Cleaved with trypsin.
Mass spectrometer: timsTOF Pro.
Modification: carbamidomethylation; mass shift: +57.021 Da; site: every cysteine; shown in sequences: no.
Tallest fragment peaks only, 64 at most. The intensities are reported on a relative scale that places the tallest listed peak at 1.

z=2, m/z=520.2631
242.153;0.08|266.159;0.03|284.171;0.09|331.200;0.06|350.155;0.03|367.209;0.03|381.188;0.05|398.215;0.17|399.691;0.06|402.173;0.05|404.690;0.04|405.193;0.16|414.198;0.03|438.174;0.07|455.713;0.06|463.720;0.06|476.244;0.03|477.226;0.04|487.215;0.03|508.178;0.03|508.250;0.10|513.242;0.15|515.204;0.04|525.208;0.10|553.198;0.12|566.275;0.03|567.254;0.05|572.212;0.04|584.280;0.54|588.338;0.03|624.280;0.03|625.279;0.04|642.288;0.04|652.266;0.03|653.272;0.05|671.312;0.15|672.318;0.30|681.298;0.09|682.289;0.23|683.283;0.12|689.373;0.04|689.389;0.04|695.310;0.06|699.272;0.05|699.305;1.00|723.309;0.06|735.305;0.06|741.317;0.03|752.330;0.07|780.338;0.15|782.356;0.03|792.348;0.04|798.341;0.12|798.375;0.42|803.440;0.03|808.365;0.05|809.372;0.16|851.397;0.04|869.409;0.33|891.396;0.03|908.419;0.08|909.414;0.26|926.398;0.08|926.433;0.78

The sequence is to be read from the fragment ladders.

Precursor record: m/z 520.2631 | charge 2+ | neutral mass 1038.512 Da.

y series, reading in from the C-terminus, initial value water plus a proton (19.018):
y2 284.171: +265.153 = tentatively H + K, order unknown
y3 398.215: +114.044 = N
y4 513.242: +115.027 = D
y5 584.280: +71.038 = A
y6 699.305: +115.025 = D
y7 798.375: +99.070 = V
y8 869.409: +71.034 = A
y9 926.433: +57.024 = G
Between the last y ion and the whole peptide (MH+): 113.09 = L/I

Together the steps give LGAVDADN[265.153 Da], with each open stretch written as its mass. Each L may be isoleucine.

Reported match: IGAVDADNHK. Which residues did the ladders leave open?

- HK: calculated 265.154, observed 265.153
Calculated mass 1038.509 Da; observed 1038.512 Da.

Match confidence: 99%
Fragment annotation:
- 242.153: b3
- 266.159: y2-H2O
- 284.171: y2
- 350.155: y6(2+)
- 381.188: y3-NH3
- 398.215: y3
- 399.691: y7(2+)
- 438.174: int(ADNH)
- 463.720: y9(2+)
- 513.242: y4
- 567.254: y5-NH3
- 584.280: y5
- 681.298: y6-H2O
- 699.305: y6
- 798.375: y7
- 851.397: y8-H2O
- 869.409: y8
- 908.419: y9-H2O
- 909.414: y9-NH3
- 926.433: y9